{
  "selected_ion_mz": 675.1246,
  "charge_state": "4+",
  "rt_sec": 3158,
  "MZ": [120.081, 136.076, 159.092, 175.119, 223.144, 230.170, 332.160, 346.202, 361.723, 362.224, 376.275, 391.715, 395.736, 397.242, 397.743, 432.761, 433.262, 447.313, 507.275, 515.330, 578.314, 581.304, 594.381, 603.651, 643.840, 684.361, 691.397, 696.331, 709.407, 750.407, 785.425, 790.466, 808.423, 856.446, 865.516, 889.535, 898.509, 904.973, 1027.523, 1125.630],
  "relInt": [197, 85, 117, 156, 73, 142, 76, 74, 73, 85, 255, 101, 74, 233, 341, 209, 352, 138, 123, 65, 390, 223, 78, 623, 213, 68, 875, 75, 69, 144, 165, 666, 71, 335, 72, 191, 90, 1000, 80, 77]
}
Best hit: [TMT6plex]-NYALVVPPDK[TMT6plex]DFALDAFTSR (near certain)
Mods: a TMT 6/10/11-plex tag on the N-terminus and a TMT 6/10/11-plex tag on K10 | Molecular formula: C119[13C]8H195N27[15N]2O35 | Precursor mass error: +4.2 ppm | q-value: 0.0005 | Measured neutral mass: 2696.469 Da | Residues the ladder does not order: P8-D9, K10-D11, F12-L14, A16-S19
Assignments: 120.081 is F immonium; 136.076 is Y immonium; 175.119 is y1; 230.170 is intact tag; 507.275 is b2; 578.314 is b3; 581.304 is y5; 603.651 is y14^3; 691.397 is b4; 696.331 is y6; 750.407 is y11^2; 785.425 is y19^3; 790.466 is b5; 856.446 is y13^2; 889.535 is b6; 904.973 is y14^2; 1027.523 is y9

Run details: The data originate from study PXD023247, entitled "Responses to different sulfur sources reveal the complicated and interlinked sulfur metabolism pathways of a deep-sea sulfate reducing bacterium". Source organism: Oceanidesulfovibrio marinus. Recorded for this sample: run type: fraction series; strain: CS1; material: cells. Protease: trypsin. The mass spectrometer used was Q Exactive Plus, with HCD as the fragmentation method.